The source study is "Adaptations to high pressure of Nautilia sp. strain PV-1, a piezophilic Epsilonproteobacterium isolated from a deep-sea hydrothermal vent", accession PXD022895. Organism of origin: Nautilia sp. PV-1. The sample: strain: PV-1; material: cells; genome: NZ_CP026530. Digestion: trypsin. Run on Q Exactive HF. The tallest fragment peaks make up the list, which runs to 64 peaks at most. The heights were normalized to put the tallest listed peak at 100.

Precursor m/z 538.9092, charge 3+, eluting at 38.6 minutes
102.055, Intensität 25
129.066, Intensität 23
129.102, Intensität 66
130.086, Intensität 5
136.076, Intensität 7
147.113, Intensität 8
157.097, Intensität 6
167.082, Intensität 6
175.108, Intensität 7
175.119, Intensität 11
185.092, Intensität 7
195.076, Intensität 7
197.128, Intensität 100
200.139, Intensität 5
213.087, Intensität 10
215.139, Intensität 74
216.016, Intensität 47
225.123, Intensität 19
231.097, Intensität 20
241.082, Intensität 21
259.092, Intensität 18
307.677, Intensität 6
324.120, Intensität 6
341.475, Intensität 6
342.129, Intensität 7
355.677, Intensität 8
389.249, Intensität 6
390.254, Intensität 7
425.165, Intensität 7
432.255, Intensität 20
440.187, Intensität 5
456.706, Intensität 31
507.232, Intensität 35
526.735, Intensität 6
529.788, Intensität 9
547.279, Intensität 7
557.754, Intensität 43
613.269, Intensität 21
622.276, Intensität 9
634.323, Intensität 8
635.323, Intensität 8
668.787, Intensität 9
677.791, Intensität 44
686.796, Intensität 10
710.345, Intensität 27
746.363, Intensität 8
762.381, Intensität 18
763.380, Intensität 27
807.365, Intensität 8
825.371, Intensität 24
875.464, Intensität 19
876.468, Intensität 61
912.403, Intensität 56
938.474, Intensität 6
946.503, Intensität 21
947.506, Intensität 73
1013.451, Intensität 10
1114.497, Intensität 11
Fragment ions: y1 +K at 147.113, y3 +RE at 432.255, y4 +D at 547.279, y5 +Y at 710.345, y5^2 at 355.677, y6 +D at 825.371, y7 +S at 912.403, y7^2 at 456.706, y8 +T at 1013.451, y8^2 at 507.232, y9 +T at 1114.497, y9^2 at 557.754, y10^2 +E at 622.276, y11^2 +E at 686.796, y1-H2O at 129.102, y1-NH3 at 130.086, y6-H2O at 807.365, y10-H2O^2 at 613.269, y11-H2O^2 at 677.791, b2-H2O at 225.123, a1 at 102.055, a2 at 215.139, internal ET-H2O at 213.087, internal ET at 231.097, internal EE-H2O at 241.082, internal EE at 259.092, imm(Y) at 136.076
Candidate sequences:
1) EIEETTSDYDREK, 0.99
Theoretical neutral mass: 1613.7057 Da | Observed mass: 1613.706 Da